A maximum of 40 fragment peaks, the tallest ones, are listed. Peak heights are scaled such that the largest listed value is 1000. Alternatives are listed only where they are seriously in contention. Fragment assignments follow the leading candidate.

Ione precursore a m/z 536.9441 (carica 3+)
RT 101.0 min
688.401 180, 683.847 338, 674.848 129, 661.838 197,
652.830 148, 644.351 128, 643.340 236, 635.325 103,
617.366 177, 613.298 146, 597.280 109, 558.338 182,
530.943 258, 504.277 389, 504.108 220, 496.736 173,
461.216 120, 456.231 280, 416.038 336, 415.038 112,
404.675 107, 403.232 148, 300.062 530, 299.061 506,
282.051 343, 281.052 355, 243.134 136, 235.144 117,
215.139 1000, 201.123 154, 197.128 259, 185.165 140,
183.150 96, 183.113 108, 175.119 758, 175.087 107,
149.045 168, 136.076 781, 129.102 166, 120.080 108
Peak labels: 175.119 is y1, 215.139 is a2, 243.134 is b2, 403.232 is y3, 456.231 is y12+++, 504.277 is y4, 530.943 is prec-H2O+++, 617.366 is y5, 635.325 is y11++, 674.848 is y12-H2O++, 683.847 is y12++, 688.401 is y6
Candidates, best first:
1. ELPLTESLALTIDR with a calcium ion in place of two protons (+37.947 Da) (unlocalised) 0.90
Protein match: 2,3-bisphosphoglycerate-dependent phosphoglycerate mutase (gpmA, P62709); Protein positions: 147-160; Measured neutral mass: 1607.810 Da

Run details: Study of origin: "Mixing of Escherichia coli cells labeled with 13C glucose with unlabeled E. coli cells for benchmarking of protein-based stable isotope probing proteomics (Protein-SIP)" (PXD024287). Sample from Escherichia coli. Protease used: trypsin. The mass spectrometer used was Q Exactive Plus, with HCD as the fragmentation method.